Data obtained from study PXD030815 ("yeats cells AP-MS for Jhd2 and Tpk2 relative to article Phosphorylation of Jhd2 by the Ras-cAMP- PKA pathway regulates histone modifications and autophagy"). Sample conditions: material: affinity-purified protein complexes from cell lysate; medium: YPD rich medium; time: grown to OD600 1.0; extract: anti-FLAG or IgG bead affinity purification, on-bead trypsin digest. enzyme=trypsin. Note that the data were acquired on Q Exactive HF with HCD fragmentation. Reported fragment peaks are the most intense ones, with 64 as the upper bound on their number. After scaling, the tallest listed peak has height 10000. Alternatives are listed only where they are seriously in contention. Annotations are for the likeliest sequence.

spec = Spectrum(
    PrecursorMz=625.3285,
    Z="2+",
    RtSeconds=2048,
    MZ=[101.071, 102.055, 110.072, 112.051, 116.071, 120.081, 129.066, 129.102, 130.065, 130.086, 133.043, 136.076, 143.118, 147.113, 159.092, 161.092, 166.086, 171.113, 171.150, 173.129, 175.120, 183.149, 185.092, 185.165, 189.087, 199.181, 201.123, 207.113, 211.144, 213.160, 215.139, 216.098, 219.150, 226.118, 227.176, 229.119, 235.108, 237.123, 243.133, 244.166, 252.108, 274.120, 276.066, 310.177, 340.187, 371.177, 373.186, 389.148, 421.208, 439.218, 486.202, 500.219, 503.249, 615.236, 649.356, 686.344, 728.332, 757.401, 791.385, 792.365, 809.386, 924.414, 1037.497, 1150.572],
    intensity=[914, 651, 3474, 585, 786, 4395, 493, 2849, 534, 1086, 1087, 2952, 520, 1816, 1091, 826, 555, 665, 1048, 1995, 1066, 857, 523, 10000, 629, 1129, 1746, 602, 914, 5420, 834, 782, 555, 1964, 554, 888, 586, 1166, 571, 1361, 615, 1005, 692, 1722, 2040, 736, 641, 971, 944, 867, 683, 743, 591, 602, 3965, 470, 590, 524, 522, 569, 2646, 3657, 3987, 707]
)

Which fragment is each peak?
147.11 is y1 +K | 310.18 is y2 +Y | 439.22 is y3 +E | 649.36 is y5 +PL | 809.39 is y6 +C[Carbamidomethyl] | 924.41 is y7 +D | 1037.50 is y8 +L | 1150.57 is y9 +L | 213.16 is b2 +VL | 129.10 is y1-H2O | 130.09 is y1-NH3 | 421.21 is y3-H2O | 792.37 is y6-NH3 | 185.17 is a2 | 183.15 is int PL-CO | 199.18 is int LL-CO | 201.12 is int LD-CO | 211.14 is int PL | 215.14 is int LE-CO | 227.18 is int LL | 229.12 is int LD | 243.13 is int LE | 276.07 is int DC[Carbamidomethyl] | 340.19 is int PLE | 371.18 is int C[Carbamidomethyl]PL | 389.15 is int LDC[Carbamidomethyl] | 486.20 is int LDC[Carbamidomethyl]P | 500.22 is int C[Carbamidomethyl]PLE | 503.25 is int PLEY | 102.06 is Imm-E | 133.04 is Imm-C(cam) | 136.08 is Imm-Y

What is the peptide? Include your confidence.
VLLDC[Carbamidomethyl]PLEYK [99%]

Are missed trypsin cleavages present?
No.